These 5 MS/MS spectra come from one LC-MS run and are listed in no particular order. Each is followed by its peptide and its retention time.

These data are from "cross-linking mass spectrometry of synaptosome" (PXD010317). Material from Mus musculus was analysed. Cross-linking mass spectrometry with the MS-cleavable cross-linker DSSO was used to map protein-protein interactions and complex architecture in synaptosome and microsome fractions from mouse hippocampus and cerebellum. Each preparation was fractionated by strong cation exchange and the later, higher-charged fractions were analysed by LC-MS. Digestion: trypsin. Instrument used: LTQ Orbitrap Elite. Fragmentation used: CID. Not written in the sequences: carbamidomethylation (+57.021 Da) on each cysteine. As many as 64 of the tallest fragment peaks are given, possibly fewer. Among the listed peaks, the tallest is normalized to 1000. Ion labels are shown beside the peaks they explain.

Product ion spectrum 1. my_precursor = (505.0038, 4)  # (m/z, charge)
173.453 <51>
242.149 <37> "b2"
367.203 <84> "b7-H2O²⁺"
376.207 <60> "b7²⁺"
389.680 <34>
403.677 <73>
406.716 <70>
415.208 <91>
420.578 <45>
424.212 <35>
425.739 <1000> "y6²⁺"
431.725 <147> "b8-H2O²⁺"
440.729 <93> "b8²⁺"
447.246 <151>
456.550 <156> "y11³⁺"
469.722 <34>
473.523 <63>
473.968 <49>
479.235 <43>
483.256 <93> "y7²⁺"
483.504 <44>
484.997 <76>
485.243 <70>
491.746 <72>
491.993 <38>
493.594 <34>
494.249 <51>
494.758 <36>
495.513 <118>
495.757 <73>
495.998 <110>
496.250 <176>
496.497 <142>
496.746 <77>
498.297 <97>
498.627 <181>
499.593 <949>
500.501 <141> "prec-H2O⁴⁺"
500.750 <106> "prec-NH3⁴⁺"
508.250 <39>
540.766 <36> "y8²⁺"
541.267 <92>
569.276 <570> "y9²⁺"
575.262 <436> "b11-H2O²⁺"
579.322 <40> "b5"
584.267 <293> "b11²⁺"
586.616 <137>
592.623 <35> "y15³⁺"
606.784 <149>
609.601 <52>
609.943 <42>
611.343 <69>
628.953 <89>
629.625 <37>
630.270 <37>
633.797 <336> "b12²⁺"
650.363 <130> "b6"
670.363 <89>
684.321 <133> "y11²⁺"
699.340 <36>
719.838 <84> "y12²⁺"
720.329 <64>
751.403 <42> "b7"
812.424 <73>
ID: LQHVTATEGDDVRFLCR - 0.99
Recorded at 82.4 min

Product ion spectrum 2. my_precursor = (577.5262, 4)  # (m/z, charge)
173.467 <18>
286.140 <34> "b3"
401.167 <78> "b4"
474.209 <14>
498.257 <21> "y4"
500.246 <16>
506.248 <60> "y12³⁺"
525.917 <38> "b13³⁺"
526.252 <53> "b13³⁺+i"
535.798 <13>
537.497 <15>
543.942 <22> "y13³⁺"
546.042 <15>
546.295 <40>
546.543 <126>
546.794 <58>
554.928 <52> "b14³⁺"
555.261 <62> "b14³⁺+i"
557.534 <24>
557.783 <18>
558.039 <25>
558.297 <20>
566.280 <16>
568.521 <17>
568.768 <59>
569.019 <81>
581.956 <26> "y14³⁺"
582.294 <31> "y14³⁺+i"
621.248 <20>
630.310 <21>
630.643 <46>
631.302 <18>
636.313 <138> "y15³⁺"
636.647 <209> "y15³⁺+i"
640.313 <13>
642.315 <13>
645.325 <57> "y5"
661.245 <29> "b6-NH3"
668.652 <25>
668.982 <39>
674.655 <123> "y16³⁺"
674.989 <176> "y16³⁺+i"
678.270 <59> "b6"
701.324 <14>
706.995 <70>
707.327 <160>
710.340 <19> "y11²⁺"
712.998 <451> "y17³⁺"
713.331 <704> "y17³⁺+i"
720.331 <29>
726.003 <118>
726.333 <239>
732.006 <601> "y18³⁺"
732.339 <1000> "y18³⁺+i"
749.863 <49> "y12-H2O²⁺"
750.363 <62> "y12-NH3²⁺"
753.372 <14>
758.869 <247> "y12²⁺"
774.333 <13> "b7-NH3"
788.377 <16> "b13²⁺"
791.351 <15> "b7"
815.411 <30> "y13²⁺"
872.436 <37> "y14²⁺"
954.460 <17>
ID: LGDDYNIPHWINHSFYTSK - 0.99
Recorded at 119.6 min

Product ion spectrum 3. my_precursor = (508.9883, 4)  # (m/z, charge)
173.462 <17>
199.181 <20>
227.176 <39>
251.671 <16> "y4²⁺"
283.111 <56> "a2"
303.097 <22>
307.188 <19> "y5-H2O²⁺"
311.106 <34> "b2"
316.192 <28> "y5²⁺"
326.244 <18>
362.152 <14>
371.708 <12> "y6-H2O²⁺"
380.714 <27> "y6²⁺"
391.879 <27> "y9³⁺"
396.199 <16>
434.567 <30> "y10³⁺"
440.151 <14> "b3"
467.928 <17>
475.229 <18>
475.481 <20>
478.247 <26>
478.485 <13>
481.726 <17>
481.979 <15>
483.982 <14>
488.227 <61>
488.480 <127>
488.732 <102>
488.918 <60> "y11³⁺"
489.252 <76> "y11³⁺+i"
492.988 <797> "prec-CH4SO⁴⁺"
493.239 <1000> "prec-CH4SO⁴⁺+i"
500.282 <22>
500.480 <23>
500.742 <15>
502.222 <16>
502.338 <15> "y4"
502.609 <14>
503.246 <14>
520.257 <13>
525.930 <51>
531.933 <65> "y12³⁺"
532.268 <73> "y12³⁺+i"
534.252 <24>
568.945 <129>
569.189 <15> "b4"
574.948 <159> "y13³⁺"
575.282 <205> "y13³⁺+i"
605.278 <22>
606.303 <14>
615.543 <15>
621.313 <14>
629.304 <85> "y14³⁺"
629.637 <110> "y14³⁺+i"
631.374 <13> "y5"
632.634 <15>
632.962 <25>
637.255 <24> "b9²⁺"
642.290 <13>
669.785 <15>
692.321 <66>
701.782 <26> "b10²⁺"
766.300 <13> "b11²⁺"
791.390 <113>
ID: M(ox)YEEYQRQEEENIKK - 0.99
Recorded at 48.8 min

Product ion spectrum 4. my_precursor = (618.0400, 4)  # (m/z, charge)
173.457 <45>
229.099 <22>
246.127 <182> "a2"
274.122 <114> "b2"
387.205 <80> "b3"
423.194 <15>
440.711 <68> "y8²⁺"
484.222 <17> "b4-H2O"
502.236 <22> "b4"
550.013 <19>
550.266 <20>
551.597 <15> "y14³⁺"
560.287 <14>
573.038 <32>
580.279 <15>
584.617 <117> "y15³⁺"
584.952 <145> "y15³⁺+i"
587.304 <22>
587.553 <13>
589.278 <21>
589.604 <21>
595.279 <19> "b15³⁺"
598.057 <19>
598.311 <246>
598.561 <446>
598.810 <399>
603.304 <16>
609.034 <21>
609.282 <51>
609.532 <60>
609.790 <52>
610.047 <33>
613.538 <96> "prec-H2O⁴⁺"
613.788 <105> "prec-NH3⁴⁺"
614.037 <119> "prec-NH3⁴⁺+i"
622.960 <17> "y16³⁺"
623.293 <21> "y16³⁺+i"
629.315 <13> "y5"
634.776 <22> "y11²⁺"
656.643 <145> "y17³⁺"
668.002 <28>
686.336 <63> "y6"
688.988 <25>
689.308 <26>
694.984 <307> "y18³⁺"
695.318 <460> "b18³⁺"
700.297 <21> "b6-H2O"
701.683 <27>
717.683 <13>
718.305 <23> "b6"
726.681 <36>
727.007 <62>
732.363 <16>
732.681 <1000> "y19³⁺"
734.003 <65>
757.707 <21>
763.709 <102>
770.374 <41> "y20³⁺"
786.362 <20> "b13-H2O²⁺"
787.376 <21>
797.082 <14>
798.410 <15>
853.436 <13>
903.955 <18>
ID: CLLDTDVLRDMQEGHGGWNPR - 0.99
Recorded at 126.5 min

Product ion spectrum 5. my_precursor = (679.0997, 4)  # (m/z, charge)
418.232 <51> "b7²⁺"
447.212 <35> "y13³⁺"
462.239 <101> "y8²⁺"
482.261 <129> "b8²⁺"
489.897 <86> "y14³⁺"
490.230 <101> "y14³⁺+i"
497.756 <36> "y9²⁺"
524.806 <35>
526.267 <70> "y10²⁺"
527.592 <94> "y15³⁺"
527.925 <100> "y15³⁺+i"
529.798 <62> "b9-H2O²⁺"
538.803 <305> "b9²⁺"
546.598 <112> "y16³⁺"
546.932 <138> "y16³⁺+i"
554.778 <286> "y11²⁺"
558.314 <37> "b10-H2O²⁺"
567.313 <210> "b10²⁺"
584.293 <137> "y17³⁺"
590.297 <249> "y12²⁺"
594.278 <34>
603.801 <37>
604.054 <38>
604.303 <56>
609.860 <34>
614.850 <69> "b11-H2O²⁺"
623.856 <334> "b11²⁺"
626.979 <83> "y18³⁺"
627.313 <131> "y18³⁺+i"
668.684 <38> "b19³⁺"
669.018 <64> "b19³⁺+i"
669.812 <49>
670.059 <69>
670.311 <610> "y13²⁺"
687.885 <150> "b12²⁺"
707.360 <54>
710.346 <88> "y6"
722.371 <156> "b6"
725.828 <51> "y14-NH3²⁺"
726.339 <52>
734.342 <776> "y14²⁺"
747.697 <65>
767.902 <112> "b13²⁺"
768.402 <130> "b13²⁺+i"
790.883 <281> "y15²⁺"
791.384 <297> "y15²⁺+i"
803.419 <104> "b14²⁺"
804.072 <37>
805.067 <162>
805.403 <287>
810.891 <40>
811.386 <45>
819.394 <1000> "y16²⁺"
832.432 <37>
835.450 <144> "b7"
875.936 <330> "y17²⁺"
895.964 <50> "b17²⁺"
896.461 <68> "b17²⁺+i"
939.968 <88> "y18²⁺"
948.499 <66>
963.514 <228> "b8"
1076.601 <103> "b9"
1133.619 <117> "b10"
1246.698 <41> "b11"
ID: KLTESYIQLGLQCAGGAGRGDLYSR - 0.99
Recorded at 113.7 min